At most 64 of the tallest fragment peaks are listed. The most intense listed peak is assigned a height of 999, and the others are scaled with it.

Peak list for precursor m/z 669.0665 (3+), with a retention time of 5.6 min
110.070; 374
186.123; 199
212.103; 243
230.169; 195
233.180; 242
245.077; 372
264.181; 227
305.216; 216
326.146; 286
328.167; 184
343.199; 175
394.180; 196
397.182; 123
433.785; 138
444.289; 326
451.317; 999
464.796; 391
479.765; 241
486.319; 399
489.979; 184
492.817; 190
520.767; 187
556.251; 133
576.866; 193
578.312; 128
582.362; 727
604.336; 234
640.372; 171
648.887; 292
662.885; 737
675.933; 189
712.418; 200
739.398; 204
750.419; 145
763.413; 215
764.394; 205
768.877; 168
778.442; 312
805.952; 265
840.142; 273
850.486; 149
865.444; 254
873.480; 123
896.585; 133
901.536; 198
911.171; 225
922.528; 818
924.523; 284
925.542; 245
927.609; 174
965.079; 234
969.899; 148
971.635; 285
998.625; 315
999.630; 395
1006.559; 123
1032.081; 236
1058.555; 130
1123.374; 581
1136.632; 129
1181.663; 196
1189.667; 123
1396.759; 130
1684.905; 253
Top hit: [TMTpro]-RPGSLLAPNNVMK[TMTpro] (0.90)
Chemical formula: C76[13C]14H155N21[15N]4O23S; Calculated monoisotopic mass: 2004.1799 Da; Mass error: -1.1 ppm; Share of listed intensity explained: 30%; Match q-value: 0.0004; Protein match: Anoctamin-8 (ANO8, Q9HCE9); Protein's organism: Homo sapiens; Precursor neutral mass: 2004.178 Da
Fragment annotation: {"451.317": "y1", "582.362": "y2", "1006.559": "y6", "464.796": "b6^2+", "999.630": "b7", "662.885": "b10^2+", "712.418": "b11^2+", "778.442": "y4-NH3", "343.199": "b4-NH3^2+", "971.635": "a7", "326.146": "int(PNN)", "397.182": "int(APNN)", "556.251": "int(PNNVM)", "305.216": "cleaved tag"}

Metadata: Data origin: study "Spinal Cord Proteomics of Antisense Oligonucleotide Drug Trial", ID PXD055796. The sample was taken from Homo sapiens. Conditions of this sample: run type: fraction series; material: spinal cord tissue; extract: high-pH reversed-phase peptide fraction; fraction: 28. The proteins were cleaved with trypsin. Spectra were acquired by HCD fragmentation; the instrument was Orbitrap Astral.